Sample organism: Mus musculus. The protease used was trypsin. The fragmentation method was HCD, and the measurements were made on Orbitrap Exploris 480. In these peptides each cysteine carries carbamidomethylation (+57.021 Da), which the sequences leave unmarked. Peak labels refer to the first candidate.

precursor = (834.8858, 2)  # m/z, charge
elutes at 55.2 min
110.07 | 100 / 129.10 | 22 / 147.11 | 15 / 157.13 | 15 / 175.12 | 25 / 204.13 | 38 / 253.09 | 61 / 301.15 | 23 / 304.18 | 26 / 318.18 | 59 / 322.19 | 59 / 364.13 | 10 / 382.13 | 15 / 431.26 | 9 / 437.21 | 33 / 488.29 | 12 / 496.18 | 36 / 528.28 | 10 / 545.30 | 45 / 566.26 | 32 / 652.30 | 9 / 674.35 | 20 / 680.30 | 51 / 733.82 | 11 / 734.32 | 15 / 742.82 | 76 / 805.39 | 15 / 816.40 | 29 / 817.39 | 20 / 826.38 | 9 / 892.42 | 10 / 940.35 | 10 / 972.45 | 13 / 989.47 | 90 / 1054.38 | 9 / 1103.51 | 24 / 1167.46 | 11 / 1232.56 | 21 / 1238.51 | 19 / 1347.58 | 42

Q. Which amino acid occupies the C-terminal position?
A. K, that is, lysine.

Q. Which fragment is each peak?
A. 147.11 y1; 204.13 y2; 318.18 y3; 431.26 y4; 488.29 y5; 545.30 y6; 674.35 y7; 805.39 y8; 892.42 y9; 989.47 y10; 1103.51 y11; 1232.56 y12; 1347.58 y13; 742.82 y14++; 322.19 b3; 437.21 b4; 566.26 b5; 680.30 b6; 1238.51 b12; 129.10 y1-H2O; 301.15 y3-NH3; 528.28 y6-NH3; 972.45 y10-NH3; 733.82 y14-H2O++; 734.32 y14-NH3++; 304.18 b3-H2O; 157.13 a2; 652.30 a6; 826.38 precursor-NH3++; 253.09 internal-HD; 364.13 internal-HDE-H2O; 382.13 internal-HDE; 496.18 internal-HDEN; 110.07 immonium H

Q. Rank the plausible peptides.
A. AIHDENPSMEGGINGK
Confidence: 99%